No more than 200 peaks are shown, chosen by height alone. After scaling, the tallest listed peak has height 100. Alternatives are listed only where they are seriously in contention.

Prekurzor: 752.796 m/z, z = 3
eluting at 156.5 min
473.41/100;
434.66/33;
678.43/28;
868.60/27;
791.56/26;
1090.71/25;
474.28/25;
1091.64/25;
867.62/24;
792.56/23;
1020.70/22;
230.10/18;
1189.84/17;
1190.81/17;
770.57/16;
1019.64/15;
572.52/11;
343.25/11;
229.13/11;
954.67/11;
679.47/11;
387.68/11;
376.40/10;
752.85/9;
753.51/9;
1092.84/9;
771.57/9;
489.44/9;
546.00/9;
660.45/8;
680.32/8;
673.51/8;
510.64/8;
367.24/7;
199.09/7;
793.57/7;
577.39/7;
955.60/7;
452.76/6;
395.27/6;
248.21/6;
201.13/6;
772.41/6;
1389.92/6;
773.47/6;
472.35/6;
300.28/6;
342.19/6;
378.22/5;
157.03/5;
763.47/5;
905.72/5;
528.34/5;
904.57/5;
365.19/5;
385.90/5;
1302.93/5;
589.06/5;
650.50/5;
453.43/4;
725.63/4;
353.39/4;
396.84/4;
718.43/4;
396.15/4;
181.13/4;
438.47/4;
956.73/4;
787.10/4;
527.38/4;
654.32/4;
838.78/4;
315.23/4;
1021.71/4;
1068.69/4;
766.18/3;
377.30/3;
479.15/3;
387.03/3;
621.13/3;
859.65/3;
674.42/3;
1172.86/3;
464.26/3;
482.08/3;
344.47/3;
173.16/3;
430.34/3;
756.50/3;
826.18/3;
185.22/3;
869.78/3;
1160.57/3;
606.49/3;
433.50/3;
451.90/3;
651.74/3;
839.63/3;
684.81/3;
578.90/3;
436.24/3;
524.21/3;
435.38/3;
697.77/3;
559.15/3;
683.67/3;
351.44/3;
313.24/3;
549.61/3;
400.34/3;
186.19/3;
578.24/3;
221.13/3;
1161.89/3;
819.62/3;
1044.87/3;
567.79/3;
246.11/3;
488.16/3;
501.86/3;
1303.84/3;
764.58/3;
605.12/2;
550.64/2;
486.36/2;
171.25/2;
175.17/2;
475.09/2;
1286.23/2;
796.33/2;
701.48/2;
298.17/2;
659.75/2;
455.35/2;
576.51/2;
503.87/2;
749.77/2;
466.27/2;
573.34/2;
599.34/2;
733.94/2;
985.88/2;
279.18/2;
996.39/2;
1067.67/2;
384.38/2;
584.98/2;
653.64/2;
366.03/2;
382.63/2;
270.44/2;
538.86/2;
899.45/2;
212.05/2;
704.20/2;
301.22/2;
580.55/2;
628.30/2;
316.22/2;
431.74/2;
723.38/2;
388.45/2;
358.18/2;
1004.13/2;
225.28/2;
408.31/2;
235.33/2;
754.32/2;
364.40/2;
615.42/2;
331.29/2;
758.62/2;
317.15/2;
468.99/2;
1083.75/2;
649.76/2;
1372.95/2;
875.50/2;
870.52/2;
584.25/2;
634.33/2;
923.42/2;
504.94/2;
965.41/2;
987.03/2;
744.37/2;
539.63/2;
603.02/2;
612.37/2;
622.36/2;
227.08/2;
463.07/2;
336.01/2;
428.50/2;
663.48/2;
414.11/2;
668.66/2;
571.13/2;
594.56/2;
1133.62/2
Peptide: [TMT6plex]-ISFTILDAVISPPTVPK[TMT6plex] [high, 99%]
Modifications: a TMT 6/10/11-plex tag on the N-terminus and a TMT 6/10/11-plex tag on K17; Chemical formula: C101[13C]8H180N20[15N]2O28; Calculated monoisotopic mass: 2255.3547 Da; Share of listed intensity explained: 40%; Backbone bonds with an ion: 16 of 16; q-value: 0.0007; Taxon: Homo sapiens; Neutral mass: 2255.366 Da; Order taken from the database: none
Matched peaks: 343.25 -> b1, 376.40 -> y1, 377.30 -> y1+i, 430.34 -> b2, 434.66 -> y6^2, 473.41 -> y2, 474.28 -> y2+i, 546.00 -> b8^2, 572.52 -> y3, 573.34 -> y3+i, 577.39 -> b3, 578.24 -> b3+i, 660.45 -> b4-18, 673.51 -> y4, 674.42 -> y4+i, 678.43 -> b4, 679.47 -> b4+i, 770.57 -> y5, 771.57 -> y5+i, 791.56 -> b5, 867.62 -> y6, 904.57 -> b6, 954.67 -> y7, 955.60 -> y7+i, 1019.64 -> b7, 1067.67 -> y8, 1090.71 -> b8, 1189.84 -> b9, 1302.93 -> b10, 1303.84 -> b10+i, 1389.92 -> b11

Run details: Derived from Homo sapiens. Protease: trypsin. MS/MS on Orbitrap Fusion, fragmentation by HCD. Expect fragment mass errors of up to 0.5 m/z.